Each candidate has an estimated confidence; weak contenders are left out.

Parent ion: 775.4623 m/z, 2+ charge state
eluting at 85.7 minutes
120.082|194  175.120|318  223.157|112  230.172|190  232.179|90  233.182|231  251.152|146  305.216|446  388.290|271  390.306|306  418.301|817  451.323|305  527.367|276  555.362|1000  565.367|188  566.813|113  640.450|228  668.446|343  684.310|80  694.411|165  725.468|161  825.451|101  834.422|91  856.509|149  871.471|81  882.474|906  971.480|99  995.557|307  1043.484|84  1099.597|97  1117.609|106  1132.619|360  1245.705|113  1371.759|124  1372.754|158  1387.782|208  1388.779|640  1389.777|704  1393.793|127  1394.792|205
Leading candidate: [TMTpro]-LHIGMENK[TMTpro]
Assignment confidence: 0.99
Monoisotopic mass: 1548.8943 Da; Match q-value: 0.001; Protein match: Unconventional myosin-Va (Myo5a, Q99104); Observed mass: 1548.910 Da; Residues whose order the peaks leave open: none
Fragment ions:
120.082|194[unassigned]  175.120|318[unassigned]  223.157|112[HI-28 internal]  230.172|190[unassigned]  232.179|90[unassigned]  233.182|231[unassigned]  251.152|146[HI internal]  305.216|446[intact tag]  388.290|271[unassigned]  390.306|306[a1]  418.301|817[b1]  451.323|305[y1]  527.367|276[a2]  555.362|1000[b2]  565.367|188[y2]  566.813|113[y7^2]  640.450|228[a3]  668.446|343[b3]  684.310|80[unassigned]  694.411|165[y3]  725.468|161[b4]  825.451|101[y4]  834.422|91[unassigned]  856.509|149[b5]  871.471|81[unassigned]  882.474|906[y5]  971.480|99[unassigned]  995.557|307[y6]  1043.484|84[unassigned]  1099.597|97[b7]  1117.609|106[unassigned]  1132.619|360[y7]  1245.705|113[unassigned]  1371.759|124[unassigned]  1372.754|158[unassigned]  1387.782|208[unassigned]  1388.779|640[unassigned]  1389.777|704[unassigned]  1393.793|127[unassigned]  1394.792|205[unassigned]

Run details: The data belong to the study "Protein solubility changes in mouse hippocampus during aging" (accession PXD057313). The analysed material came from Mus musculus. Sample conditions: run type: fraction series; material: hippocampus; fraction: 13. Enzyme: trypsin. The peptide ions were fragmented by HCD; the mass spectrometer was Orbitrap Exploris 480.